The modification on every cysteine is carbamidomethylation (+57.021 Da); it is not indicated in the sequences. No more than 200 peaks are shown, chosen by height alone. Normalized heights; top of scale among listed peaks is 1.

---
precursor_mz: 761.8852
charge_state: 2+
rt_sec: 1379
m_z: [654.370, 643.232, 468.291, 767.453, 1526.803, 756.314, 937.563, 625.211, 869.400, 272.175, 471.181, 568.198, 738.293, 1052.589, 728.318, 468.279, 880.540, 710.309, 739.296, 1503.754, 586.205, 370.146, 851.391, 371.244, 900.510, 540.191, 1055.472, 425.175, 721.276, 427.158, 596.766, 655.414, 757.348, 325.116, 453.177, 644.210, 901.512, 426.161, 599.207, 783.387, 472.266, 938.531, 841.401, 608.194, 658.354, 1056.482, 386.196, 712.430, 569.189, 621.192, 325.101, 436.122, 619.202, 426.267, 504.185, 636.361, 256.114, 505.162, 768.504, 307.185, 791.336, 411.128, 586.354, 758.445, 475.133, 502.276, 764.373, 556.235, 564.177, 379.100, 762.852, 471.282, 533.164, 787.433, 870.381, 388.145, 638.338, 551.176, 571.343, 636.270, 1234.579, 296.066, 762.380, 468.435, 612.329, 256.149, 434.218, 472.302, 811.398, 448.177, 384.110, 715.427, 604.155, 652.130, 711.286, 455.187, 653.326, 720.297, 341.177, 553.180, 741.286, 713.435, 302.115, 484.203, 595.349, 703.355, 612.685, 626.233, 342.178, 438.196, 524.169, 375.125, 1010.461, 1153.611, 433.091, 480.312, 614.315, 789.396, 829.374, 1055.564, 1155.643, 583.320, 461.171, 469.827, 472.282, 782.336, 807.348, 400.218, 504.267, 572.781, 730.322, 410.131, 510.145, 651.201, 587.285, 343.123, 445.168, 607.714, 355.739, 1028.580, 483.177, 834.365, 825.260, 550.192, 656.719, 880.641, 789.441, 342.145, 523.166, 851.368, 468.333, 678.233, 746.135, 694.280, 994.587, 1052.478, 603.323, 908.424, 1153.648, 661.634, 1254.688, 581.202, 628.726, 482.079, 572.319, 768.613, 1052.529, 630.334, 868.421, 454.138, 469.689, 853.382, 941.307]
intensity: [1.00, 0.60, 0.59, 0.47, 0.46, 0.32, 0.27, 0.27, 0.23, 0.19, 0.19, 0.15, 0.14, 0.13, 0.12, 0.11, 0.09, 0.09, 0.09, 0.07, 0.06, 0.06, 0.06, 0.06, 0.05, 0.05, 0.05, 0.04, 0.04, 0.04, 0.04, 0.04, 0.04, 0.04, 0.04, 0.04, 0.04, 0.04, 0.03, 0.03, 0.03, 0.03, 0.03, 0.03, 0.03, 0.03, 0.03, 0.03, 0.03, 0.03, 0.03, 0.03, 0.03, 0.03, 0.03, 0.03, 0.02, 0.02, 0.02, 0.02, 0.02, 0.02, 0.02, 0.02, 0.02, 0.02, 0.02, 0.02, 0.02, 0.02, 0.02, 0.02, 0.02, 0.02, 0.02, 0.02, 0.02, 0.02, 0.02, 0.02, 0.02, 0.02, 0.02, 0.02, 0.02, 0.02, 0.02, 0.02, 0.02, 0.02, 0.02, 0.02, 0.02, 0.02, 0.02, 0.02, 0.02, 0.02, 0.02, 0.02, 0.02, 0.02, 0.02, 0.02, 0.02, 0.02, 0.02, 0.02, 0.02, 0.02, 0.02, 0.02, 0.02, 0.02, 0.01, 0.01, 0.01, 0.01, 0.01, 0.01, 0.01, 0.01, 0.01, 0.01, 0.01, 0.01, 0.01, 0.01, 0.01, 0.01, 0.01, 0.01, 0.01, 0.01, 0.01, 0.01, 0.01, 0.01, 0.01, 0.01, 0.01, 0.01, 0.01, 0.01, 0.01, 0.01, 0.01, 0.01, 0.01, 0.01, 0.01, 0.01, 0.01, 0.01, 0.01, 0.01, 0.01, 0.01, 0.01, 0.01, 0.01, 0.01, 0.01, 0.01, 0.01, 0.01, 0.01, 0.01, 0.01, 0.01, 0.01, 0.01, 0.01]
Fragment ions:
272.175 → y2
371.244 → y3
468.291 → y4
654.370 → y5
767.453 → y6
880.540 → y7
937.563 → y8
1052.589 → y9
1153.648 → y10
471.181 → b5
586.205 → b6
643.232 → b7
756.314 → b8
869.400 → b9
1055.472 → b10
453.177 → b5-18
568.198 → b6-18
569.189 → b6-17
625.211 → b7-18
738.293 → b8-18
851.391 → b9-18
1234.579 → b12-17
728.318 → a8
841.401 → a9
388.145 → internal GNTD
739.296 → b8-18 13C
1056.482 → b10 13C
Candidate peptides:
* [Gln->pyro-Glu]-QSGNTDGLIWPVPR 99%
Modified residues: cyclisation to pyroglutamate on the N-terminus | Precursor mass error: -1.1 ppm | Cleavages seen: 9 of 13 | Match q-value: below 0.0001 | Species: Akkermansia muciniphila | Precursor neutral mass: 1521.756 Da | Order not shown by the fragments: Q1-N4, P13-R14

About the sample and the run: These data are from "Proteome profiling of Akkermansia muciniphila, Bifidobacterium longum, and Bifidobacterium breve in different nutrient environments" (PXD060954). The sample material stems from Akkermansia muciniphila ATCC BAA-835. Conditions of this sample: strain: ATCC BAA-835; treatment: monoculture; medium: BHI base medium; material: cell pellet; time: 24 h. The proteins underwent trypsin digestion. Instrument for these spectra: timsTOF Pro.